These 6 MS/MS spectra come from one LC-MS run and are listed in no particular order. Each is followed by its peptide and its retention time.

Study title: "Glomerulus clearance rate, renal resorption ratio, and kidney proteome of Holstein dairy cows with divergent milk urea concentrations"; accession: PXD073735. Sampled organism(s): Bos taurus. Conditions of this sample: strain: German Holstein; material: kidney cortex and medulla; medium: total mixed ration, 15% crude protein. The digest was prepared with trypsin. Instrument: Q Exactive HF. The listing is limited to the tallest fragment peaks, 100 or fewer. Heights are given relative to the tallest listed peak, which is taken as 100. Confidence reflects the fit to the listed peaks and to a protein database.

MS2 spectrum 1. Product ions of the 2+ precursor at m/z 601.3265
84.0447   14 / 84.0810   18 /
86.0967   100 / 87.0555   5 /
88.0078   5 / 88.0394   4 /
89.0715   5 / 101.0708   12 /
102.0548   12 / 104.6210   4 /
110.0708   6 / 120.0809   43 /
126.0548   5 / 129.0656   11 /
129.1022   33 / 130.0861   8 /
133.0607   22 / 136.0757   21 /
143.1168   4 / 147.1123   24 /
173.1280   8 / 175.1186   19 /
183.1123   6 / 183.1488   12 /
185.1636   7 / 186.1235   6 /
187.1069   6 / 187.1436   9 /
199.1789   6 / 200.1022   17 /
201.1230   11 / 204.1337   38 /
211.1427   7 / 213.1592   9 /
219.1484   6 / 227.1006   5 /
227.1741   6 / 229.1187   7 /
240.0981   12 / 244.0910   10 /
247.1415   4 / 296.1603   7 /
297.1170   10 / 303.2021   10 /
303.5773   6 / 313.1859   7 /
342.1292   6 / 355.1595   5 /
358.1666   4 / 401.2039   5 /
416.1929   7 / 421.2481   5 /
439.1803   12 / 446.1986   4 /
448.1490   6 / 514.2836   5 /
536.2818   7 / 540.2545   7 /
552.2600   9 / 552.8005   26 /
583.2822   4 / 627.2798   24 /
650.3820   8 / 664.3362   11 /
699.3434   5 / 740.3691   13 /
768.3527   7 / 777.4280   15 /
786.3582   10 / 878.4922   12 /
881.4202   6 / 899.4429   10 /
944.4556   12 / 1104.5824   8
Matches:
1. PPEDIFSLVGK: 99%
Ions assigned: 86.10: Imm-L/I, 120.08: Imm-F, 204.13: y2, 129.10: y1-H2O, 552.80: y10++, 147.11: y1, 84.08: Imm-K-NH3, 84.04: Imm-E-H2O, 878.49: y8, 102.05: Imm-E, 439.18: b4, 303.20: y3, 786.36: b7, 899.44: b8, 552.26: b5, 650.38: y6, 1104.58: y10, 130.09: y1-NH3, 768.35: b7-H2O, 296.16: a3, 342.13: internal PED, 881.42: b8-H2O, 187.11: y2-NH3, 186.12: y2-H2O, 699.34: b6, 88.04: Imm-D
Retention time: 80.4 min

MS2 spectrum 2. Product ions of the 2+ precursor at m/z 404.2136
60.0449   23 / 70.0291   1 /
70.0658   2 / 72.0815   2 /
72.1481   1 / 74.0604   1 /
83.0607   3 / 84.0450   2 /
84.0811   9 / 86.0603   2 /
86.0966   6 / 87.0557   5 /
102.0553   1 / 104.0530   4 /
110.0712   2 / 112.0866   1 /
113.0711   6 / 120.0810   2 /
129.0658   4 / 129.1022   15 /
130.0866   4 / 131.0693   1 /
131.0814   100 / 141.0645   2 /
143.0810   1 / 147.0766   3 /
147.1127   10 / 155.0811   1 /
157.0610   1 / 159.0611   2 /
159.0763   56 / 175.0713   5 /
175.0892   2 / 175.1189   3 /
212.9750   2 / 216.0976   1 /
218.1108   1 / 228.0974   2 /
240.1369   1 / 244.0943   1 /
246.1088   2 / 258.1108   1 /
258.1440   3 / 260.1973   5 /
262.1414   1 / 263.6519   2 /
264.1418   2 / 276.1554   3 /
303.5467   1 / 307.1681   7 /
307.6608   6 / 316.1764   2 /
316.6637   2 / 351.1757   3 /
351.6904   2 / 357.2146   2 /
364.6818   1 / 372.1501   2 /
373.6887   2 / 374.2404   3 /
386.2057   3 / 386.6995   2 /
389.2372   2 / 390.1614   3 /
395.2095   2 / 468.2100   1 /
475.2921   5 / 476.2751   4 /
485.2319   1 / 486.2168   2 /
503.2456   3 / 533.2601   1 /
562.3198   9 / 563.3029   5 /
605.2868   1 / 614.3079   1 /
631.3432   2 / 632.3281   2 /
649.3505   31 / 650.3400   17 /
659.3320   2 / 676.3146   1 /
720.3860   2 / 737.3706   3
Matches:
1. SASSTNLK: 99%
Ions assigned: 131.08: a2, 159.08: b2, 649.35: y6, 60.04: a1, 129.10: y1-H2O, 147.11: y1, 84.08: Imm-K-NH3, 562.32: y5, 86.10: Imm-L/I, 87.06: Imm-N, 260.20: y2, 475.29: y4, 175.07: internal SS, 130.09: y1-NH3, 390.16: internal SSTN, 147.08: internal SS-CO, 374.24: y3, 631.34: y6-H2O, 395.21: p-H2O++, 632.33: y6-NH3, 228.10: b3-H2O, 720.39: y7, 357.21: y3-NH3, 141.06: b2-H2O, 351.69: y7-H2O++, 246.11: b3, 316.66: y6-NH3++, 316.18: y6-H2O++, 216.10: internal TN, 157.06: internal SS-H2O, 74.06: Imm-T, 218.11: a3
Retention time: 9.8 min

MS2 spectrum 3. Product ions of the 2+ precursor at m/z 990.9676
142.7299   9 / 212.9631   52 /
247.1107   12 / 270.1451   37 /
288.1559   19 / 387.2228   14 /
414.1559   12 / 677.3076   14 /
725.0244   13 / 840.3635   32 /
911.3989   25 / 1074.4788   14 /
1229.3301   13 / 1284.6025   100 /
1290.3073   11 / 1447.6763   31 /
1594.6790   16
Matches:
1. SSLVM(ox)YPIYAYGSEEQK: 99%
Ions assigned: 1284.60: y11, 270.15: b3-H2O, 840.36: y7, 1447.68: y12, 911.40: y8, 288.16: b3, 1594.68: y13, 387.22: b4, 1074.48: y9, 677.31: y6, 247.11: internal VM(ox)
Retention time: 67.4 min

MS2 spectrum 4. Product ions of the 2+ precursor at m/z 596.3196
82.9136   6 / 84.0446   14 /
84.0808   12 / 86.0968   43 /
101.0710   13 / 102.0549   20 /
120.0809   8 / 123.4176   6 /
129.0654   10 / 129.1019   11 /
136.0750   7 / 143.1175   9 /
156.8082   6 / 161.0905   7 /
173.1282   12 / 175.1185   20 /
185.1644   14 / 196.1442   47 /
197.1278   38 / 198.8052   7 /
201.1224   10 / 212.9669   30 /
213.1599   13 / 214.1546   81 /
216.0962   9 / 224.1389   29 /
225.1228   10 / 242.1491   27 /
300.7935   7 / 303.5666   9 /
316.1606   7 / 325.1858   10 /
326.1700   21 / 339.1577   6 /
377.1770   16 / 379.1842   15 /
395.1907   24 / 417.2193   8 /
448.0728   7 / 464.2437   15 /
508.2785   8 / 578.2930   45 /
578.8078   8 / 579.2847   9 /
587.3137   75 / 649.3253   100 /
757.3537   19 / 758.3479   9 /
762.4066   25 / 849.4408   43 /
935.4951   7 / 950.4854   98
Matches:
1. QITSLANSTTR: 99%
Ions assigned: 649.33: y6, 950.49: y9, 214.15: a2, 587.31: p-H2O++, 578.29: y5, 849.44: y8, 86.10: Imm-L/I, 224.14: b2-H2O, 242.15: b2, 762.41: y7, 326.17: b3-NH3, 175.12: y1, 464.24: y4, 84.04: Imm-Q-NH3, 101.07: a1, 173.13: internal SL-CO, 225.12: b2-NH3, 325.19: b3-H2O, 201.12: internal SL, 316.16: y6-H2O++
Retention time: 32.6 min

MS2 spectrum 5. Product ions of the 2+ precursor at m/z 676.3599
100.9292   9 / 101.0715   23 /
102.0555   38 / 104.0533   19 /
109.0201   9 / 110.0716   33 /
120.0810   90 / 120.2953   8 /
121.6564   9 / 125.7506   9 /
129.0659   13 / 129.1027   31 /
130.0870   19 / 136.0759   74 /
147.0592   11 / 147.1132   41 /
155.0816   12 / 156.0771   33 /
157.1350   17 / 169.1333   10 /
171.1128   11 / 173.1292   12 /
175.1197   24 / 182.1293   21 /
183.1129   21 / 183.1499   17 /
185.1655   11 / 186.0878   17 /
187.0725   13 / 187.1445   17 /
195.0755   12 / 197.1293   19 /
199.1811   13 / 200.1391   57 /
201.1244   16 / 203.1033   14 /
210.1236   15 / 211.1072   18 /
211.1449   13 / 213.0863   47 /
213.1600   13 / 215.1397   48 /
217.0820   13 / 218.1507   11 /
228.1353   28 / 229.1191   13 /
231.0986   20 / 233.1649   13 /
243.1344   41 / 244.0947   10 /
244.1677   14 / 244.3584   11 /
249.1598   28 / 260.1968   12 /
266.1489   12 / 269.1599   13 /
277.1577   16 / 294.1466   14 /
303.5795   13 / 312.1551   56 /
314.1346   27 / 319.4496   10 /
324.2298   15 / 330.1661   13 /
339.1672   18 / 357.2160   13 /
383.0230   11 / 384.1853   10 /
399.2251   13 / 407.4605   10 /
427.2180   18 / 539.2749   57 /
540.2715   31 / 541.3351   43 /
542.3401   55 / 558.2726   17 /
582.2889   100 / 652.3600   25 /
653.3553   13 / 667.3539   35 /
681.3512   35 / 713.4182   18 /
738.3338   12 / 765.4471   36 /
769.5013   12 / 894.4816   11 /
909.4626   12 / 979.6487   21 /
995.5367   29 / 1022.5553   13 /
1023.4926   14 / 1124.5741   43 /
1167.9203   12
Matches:
1. ETVLDIVPTDIH: 99%
Ions assigned: 582.29: y5, 312.16: b3-H2O, 213.09: b2-H2O, 102.06: a1, 667.35: p-H2O++, 681.35: y6, 156.08: y1, 110.07: Imm-H, 540.27: b5-H2O, 314.13: internal PTD, 231.10: b2, 427.22: internal PTDI, 558.27: b5, 203.10: a2, 653.36: b6-H2O, 330.17: b3, 269.16: y2, 1022.56: y9, 909.46: y8, 384.19: y3
Retention time: 78.4 min

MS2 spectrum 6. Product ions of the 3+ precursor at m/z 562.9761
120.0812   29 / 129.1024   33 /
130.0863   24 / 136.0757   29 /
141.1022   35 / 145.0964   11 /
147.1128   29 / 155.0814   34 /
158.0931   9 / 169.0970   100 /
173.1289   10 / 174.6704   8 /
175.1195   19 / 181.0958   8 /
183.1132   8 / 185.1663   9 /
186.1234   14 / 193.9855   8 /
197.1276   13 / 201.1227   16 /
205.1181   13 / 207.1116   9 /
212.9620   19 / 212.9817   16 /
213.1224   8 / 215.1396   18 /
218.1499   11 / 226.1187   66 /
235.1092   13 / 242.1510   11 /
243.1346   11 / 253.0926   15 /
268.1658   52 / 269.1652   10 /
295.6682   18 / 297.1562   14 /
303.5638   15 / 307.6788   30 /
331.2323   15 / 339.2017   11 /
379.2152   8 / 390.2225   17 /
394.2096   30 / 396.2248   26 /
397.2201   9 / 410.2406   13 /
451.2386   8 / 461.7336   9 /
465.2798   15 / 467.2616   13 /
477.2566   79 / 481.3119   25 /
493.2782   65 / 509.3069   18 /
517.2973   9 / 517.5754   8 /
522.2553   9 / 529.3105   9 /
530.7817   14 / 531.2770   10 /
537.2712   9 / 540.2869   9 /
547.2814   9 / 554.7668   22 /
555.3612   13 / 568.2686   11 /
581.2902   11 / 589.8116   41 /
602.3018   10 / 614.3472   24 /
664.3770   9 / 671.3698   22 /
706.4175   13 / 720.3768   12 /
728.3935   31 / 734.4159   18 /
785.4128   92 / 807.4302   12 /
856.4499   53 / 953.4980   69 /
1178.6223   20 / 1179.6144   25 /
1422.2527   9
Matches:
1. AGLPAVPGAPAGGGPGELAK: 99%
Ions assigned: 785.41: y9, 477.26: y11++, 953.50: y11, 226.12: internal PGA, 493.28: internal PAVPGA, 856.45: y10, 268.17: internal GLP, 589.81: y14++, 129.10: y1-H2O, 728.39: y8, 307.68: y6++, 394.21: internal PGAPA, 147.11: y1, 481.31: a6, 130.09: y1-NH3, 614.35: y6, 671.37: y7, 1178.62: y14, 734.42: b9, 509.31: b6, 201.12: y2-NH3, 331.23: y3, 297.16: internal GAPA, 410.24: b5, 218.15: y2, 242.15: b3, 339.20: b4, 517.30: y5
Retention time: 59.9 min